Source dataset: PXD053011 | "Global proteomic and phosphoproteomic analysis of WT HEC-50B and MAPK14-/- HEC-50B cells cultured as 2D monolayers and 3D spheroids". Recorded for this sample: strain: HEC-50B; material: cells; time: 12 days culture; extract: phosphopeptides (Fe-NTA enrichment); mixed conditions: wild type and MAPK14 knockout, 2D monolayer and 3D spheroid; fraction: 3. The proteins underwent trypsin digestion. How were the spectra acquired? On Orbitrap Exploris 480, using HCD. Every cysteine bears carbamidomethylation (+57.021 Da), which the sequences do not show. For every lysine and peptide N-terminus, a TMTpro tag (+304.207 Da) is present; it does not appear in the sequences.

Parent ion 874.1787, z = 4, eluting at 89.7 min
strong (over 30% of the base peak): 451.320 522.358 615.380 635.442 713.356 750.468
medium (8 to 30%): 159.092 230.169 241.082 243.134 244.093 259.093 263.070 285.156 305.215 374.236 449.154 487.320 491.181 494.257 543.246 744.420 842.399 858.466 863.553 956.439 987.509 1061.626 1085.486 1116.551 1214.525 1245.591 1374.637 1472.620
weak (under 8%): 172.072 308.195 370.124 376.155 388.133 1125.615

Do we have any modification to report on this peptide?
Yes, this peptide has phosphorylation on S1 and oxidation on M19.

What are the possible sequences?
S(+79.97)LQENEEEEIGNLELAWDM(+15.99)LDLAK (0.99)

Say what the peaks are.
159.092 (immonium W), 172.072 (int GN), 241.082 (int EE-H2O), 243.134 (int EI), 244.093 (int EN), 259.093 (int EE), 263.070 (int DM(+15.99)), 285.156 (int IGN), 305.215 (whole tag), 370.124 (int EEE-H2O), 376.155 (int DM(+15.99)L), 388.133 (int EEE), 451.320 (y1), 487.320 (b2-H3PO4), 491.181 (int DM(+15.99)LD), 522.358 (y2), 615.380 (b3-H3PO4), 635.442 (y3), 713.356 (b3), 744.420 (b4-H3PO4), 750.468 (y4), 842.399 (b4), 858.466 (b5-H3PO4), 863.553 (y5), 956.439 (b5), 987.509 (b6-H3PO4), 1085.486 (b6), 1116.551 (b7-H3PO4), 1125.615 (y7), 1214.525 (b7), 1245.591 (b8-H3PO4), 1374.637 (b9-H3PO4), 1472.620 (b9)

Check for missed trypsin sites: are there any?
There are none.

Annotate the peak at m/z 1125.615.
m/z 1125.615 represents y7, namely the last 7 residues (DMLDLAK), charge 1+.

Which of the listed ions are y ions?
y1, y2, y3, y4, y5 and y7.